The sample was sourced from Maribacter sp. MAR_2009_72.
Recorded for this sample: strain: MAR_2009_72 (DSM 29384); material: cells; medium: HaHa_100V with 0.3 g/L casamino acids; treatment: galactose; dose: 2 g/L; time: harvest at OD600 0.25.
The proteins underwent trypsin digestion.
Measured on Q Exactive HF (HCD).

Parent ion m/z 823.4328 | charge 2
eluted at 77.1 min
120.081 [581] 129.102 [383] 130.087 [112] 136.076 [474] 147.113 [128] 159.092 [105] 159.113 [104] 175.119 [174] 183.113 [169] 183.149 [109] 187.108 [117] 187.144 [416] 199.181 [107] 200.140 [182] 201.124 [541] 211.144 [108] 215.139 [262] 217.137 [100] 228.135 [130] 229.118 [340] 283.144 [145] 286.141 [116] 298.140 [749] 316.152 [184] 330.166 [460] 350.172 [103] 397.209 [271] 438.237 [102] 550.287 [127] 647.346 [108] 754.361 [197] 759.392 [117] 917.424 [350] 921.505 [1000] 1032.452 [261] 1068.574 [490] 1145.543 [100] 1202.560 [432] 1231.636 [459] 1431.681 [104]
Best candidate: DLSVYFPTATLQYK (probable)
Formula: C78H116N16O23 | Error: +6.8 ppm | Share of listed intensity explained: 58% | Bond coverage: 7 of 13 | Protein: Small ribosomal subunit protein uS9 (rpsI, A0A1H4MR61) | Protein positions: 32-45 | Residues the ladder does not order: D1-L2, P7-L11, Q12-Y13
Matched peaks: {"921.505": "y8", "298.140": "b3-H2O", "120.081": "immonium F", "201.124": "a2", "1068.574": "y9", "136.076": "immonium Y", "1231.636": "y10", "129.102": "y1-H2O", "229.118": "b2", "397.209": "b4-H2O", "316.152": "b3", "147.113": "y1", "187.108": "int SV", "130.087": "y1-NH3", "159.113": "int SV-CO", "350.172": "int SVY", "438.237": "y3"}
Apparently also in the isolation window: TLDIGLDYGFFNNR (2+), giving y1 175.119, b2 215.139, b3 330.166, y6 754.361, y7 917.424, y8 1032.452, y9 1145.543, y10 1202.560